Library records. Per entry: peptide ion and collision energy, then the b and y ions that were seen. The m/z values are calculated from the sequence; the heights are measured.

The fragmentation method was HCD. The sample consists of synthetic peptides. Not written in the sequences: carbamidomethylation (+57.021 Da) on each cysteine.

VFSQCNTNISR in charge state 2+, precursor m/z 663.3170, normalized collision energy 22
175.119(6%) y1, 247.144(47%) b2, 262.151(32%) y2, 334.176(12%) b3
375.235(8%) y3, 432.703(2%) y7^2, 462.235(8%) b4, 489.278(11%) y4
496.733(15%) y8^2, 540.249(100%) y9^2, 590.326(11%) y5, 613.783(37%) y10^2
622.265(6%) b5, 704.369(23%) y6, 736.308(3%) b6, 837.356(2%) b7
864.399(51%) y7, 951.399(2%) b8, 992.458(16%) y8, 1064.483(9%) b9
1079.490(73%) y9, 1151.515(2%) b10, 1226.558(2%) y10

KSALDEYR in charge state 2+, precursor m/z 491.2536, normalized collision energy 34
175.119(22%) y1, 216.134(6%) b2, 287.171(2%) b3, 338.182(36%) y2
400.255(2%) b4, 467.225(26%) y3, 515.282(2%) b5, 582.252(19%) y4
644.325(2%) b6, 695.336(20%) y5, 766.373(43%) y6, 853.405(100%) y7

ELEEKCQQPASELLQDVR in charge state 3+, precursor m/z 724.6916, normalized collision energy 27
175.119(20%) y1, 243.134(14%) b2, 274.187(32%) y2, 372.177(7%) b3
372.224(7%) y6^2, 389.214(11%) y3, 459.205(7%) b7^2, 501.219(9%) b4
517.273(46%) y4, 523.235(14%) b8^2, 564.306(76%) y10^2, 607.280(7%) b10^2
630.357(41%) y5, 692.365(15%) y12^2, 743.441(35%) y6, 772.380(7%) y13^2
836.428(15%) y14^2, 872.484(22%) y7, 900.949(14%) y15^2, 917.403(10%) b7
959.516(86%) y8, 965.470(34%) y16^2, 1030.553(25%) y9, 1045.462(26%) b8
1127.605(100%) y10